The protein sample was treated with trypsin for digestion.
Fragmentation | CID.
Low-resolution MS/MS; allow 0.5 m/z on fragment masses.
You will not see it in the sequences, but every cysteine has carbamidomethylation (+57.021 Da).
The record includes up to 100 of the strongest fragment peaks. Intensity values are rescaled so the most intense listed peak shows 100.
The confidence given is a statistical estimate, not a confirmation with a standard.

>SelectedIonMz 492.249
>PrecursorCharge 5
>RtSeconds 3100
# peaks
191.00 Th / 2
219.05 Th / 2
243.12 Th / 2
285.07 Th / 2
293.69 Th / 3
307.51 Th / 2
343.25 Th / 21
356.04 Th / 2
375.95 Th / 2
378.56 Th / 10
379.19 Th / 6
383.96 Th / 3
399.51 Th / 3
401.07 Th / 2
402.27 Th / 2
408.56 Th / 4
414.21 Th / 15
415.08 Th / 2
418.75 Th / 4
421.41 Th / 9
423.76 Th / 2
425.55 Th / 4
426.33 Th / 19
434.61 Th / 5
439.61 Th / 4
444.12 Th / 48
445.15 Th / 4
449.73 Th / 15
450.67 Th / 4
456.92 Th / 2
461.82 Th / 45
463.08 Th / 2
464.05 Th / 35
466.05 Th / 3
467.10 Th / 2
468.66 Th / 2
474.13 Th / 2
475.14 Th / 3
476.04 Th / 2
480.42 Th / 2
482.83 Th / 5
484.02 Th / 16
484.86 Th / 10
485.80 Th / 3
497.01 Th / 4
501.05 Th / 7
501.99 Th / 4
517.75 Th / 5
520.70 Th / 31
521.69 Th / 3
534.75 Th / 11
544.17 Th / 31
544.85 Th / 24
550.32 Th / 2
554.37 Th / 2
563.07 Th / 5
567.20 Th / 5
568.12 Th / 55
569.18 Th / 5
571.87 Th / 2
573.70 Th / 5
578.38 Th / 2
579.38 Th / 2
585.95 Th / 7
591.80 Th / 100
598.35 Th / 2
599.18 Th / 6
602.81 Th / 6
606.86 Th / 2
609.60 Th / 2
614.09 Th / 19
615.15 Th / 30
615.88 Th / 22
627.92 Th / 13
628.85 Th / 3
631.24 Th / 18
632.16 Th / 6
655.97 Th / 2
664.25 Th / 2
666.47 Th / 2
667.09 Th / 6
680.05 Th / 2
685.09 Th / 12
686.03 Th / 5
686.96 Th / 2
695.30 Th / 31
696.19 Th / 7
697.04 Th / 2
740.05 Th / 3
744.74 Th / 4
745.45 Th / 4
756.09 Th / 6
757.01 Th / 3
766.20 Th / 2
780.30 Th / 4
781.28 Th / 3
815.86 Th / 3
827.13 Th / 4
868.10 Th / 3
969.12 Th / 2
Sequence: IEEEIAAAAAVGAGGLAFHEHHEK (prob. 99%)
Mods: none; Elemental formula: C108H165N31O35
Labelled peaks: y18+++ 591.80 | y17+++ 568.12 | y13+++ 464.05 | y15+++ 520.70 | y13++ 695.30 | y16+++ 544.17 | y19+++ 615.15 | b6++ 343.25 | b5 614.09 | y11++ 631.24 | b9++ 449.73 | b8++ 414.21 | b6 685.09 | b11++ 534.75 | b7++ 378.56 | b4 501.05 | b7 756.09 | b6 isotope 686.03 | y15++ 780.30 | y14++ 744.74 | b8 827.13 | b7 isotope 757.01 | b2 243.12